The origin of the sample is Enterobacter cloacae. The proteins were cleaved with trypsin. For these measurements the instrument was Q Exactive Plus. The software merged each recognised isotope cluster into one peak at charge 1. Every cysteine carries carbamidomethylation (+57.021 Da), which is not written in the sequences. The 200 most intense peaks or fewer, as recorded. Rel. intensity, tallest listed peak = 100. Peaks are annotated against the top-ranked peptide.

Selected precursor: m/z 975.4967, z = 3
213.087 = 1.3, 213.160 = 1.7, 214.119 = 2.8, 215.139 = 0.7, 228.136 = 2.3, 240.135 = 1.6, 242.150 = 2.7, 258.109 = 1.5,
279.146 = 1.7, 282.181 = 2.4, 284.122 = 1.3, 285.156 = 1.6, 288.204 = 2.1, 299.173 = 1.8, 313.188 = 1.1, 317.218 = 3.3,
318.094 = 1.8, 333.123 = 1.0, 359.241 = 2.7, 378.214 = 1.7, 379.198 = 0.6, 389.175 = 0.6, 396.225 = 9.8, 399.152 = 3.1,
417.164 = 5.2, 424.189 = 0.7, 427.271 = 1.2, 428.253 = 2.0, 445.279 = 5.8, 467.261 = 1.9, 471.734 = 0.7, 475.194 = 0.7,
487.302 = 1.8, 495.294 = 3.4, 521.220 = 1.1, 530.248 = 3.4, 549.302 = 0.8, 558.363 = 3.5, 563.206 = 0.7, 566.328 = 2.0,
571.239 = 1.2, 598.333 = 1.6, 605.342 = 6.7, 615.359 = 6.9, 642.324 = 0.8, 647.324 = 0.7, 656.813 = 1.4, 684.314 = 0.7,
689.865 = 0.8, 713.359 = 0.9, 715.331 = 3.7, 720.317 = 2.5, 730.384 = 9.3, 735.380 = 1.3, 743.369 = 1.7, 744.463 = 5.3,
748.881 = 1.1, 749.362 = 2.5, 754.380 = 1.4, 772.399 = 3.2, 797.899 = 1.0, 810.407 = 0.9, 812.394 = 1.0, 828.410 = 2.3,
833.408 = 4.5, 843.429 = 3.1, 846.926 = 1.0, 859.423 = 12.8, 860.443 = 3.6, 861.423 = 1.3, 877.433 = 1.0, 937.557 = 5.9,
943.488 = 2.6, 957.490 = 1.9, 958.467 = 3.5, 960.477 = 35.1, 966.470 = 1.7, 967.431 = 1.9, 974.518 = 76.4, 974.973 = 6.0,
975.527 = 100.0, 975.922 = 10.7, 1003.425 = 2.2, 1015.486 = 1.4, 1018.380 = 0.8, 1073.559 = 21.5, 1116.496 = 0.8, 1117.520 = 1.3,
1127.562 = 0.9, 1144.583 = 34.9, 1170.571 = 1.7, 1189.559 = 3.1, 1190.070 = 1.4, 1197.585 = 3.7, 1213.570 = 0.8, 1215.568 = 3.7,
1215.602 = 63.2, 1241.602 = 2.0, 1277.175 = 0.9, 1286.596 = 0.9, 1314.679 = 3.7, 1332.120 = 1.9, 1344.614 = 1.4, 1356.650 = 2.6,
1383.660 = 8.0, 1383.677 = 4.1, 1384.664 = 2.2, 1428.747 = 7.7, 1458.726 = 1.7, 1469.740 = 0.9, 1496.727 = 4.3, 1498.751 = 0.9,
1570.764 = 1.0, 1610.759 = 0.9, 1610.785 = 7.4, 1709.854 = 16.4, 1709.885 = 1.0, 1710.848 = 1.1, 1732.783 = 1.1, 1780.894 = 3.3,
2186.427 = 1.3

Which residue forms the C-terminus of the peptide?
It is arginine (R).

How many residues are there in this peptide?
Length: 27 residues.

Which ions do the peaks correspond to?
213.160 [b2] | 214.119 [NV internal] | 215.139 [LT internal] | 228.136 [LN internal] | 240.135 [APA internal] | 242.150 [VAA internal] | 258.109 [GEA internal] | 282.181 [PAL internal] | 285.156 [NVA internal] | 288.204 [y2] | 299.173 [ALN internal] | 313.188 [QAL internal] | 359.241 [y3] | 396.225 [PALN internal] | 471.734 [y8-H2O++] | 487.302 [y4] | 495.294 [PALNV internal] | 566.328 [PALNVA internal] | 598.333 [y5-NH3] | 615.359 [y5] | 642.324 [b5] | 656.813 [b12++] | 713.359 [y6-NH3] | 730.384 [y6] | 743.369 [b6] | 748.881 [b14++] | 812.394 [b7-H2O] | 846.926 [b16-NH3++] | 859.423 [y7] | 958.467 [b8] | 960.477 [y8] | 1015.486 [b9] | 1073.559 [y9] | 1127.562 [y10-NH3] | 1215.568 [b11] | 1383.660 [b13] | 1384.664 [b13 M+1] | 1428.747 [y13] | 1496.727 [b14] | 1610.785 [b15] | 1709.854 [b16] | 1710.848 [b16 M+1] | 1780.894 [b17]

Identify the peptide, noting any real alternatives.
LVYEHTSQGEAPALNVAALTEDQQALR
Confidence: 99%

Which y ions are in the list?
y2, y3, y4, y5, y6, y7, y8, y9 and y13.

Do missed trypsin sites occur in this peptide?
No site was missed.

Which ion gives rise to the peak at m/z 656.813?
The signal at m/z 656.813 corresponds to b12++, namely the first 12 residues (LVYEHTSQGEAP), charge 2+.

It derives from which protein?
Leucine--tRNA ligase (leuS, A0A7H8UJI2), residues 676 to 702.